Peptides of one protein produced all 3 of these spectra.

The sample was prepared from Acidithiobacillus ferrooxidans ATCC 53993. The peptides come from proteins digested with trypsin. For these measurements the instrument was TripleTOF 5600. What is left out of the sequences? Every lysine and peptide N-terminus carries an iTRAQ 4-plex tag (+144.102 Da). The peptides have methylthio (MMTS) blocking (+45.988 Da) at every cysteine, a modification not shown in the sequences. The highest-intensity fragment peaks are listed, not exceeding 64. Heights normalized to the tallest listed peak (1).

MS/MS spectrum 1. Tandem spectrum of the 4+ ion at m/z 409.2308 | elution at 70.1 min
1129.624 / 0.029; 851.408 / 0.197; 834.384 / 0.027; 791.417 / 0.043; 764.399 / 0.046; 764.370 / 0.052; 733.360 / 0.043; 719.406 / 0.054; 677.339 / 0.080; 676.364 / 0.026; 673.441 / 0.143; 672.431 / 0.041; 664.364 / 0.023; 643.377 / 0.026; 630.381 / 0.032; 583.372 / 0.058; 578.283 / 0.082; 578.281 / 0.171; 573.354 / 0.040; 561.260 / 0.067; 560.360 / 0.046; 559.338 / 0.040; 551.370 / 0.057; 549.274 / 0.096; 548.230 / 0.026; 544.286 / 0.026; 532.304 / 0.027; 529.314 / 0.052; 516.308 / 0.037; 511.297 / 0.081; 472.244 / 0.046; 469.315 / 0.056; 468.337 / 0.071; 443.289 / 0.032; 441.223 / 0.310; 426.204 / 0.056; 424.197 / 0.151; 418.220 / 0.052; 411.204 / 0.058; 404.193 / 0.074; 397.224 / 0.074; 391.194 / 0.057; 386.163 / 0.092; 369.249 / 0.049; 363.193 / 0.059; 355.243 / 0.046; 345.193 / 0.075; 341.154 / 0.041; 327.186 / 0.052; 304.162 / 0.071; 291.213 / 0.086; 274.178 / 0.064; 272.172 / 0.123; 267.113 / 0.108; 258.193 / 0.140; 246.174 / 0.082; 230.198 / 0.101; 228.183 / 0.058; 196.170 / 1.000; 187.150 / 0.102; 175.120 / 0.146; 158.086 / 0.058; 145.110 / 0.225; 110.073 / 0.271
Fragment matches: {"y1": 175.12, "y2": 304.16, "y3": 441.22, "y4": 578.28, "y5": 677.34, "y6": 764.37, "y7": 851.41, "y7^2": 426.20, "b1": 258.19, "b2": 355.24, "b3": 468.34, "y3-NH3": 424.20, "y4-NH3": 561.26, "y7-NH3": 834.38, "b4-H2O": 551.37, "a1": 230.20, "imm H": 110.07, "tag ion": 145.11}
Best candidate: LPLTTLSSVHHER - 99%

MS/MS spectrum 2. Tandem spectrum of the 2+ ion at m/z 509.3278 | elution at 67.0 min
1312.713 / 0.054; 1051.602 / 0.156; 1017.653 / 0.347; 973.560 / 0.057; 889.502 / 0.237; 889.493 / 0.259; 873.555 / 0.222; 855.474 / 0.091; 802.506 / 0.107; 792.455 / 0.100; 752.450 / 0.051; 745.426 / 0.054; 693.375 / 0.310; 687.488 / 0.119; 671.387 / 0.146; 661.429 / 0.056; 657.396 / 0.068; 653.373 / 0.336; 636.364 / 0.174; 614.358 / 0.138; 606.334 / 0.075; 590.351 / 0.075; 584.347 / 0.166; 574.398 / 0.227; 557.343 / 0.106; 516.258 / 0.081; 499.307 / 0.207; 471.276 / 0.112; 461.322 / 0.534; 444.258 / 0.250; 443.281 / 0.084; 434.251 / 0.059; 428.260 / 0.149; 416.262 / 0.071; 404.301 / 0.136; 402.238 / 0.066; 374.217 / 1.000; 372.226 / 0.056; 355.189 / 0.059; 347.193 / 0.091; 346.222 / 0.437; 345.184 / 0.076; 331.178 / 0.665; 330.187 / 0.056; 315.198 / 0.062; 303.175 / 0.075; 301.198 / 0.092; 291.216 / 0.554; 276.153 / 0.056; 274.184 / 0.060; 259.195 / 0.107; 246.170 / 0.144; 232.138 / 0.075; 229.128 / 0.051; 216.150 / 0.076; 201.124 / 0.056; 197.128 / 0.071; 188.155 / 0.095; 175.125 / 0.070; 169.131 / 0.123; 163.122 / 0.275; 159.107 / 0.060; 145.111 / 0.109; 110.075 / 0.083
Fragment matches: {"y1": 291.22, "y2": 404.30, "y3": 461.32, "y4": 574.40, "y5": 687.49, "y6": 802.51, "b1": 216.15, "b2": 331.18, "b3": 444.26, "b4": 557.34, "b5": 614.36, "y1-NH3": 274.18, "a1": 188.16, "a2": 303.18, "a3": 416.26, "precursor": 1017.65, "tag ion": 145.11}
Best candidate: ADIIGIK - 99%

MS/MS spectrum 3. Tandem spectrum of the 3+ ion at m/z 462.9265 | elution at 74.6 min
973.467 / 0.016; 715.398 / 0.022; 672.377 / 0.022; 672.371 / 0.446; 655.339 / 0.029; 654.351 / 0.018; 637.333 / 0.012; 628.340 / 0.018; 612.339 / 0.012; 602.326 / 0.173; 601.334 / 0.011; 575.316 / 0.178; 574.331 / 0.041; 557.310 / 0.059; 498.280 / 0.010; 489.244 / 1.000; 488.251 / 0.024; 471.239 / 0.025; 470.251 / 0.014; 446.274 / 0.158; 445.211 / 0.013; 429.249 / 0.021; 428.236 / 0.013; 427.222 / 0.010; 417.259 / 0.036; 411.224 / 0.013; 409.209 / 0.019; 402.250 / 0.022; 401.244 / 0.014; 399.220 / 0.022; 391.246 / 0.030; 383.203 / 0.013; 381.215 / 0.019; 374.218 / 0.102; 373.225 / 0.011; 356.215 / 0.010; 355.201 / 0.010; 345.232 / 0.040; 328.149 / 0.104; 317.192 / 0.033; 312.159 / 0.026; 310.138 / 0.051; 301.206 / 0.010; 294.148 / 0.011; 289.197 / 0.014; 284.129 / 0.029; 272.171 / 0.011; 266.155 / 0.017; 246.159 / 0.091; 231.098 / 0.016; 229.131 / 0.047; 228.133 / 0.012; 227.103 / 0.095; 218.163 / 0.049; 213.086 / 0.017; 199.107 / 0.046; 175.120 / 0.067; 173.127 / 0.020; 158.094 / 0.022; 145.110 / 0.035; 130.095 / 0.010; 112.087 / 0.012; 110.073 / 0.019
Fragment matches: {"y1": 175.12, "y4": 446.27, "y5": 575.32, "y6": 672.37, "y11^3": 381.22, "b1": 246.16, "b2": 317.19, "b3": 374.22, "b4": 489.24, "b5": 602.33, "b6": 715.40, "y1-NH3": 158.09, "y2-NH3": 229.13, "y4-NH3": 429.25, "y5-H2O": 557.31, "y6-H2O": 654.35, "y6-NH3": 655.34, "y9-H2O^2": 498.28, "b4-H2O": 471.24, "a1": 218.16, "a2": 289.20, "a5": 574.33, "int PE-CO": 199.11, "int ET-H2O": 213.09, "int PE": 227.10, "int ET": 231.10, "int PET-H2O": 310.14, "int PET": 328.15, "int PETV": 427.22, "imm R-NH3": 112.09, "tag ion": 145.11}
Best candidate: TAGDILPETVAR - 99%

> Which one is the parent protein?
4-hydroxy-tetrahydrodipicolinate synthase (dapA, B5ELM5).

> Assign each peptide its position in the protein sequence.
TAGDILPETVAR (139-150), ADIIGIK (155-161), LPLTTLSSVHHER (268-280).

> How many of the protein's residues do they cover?
32 of its 291 residues (11%).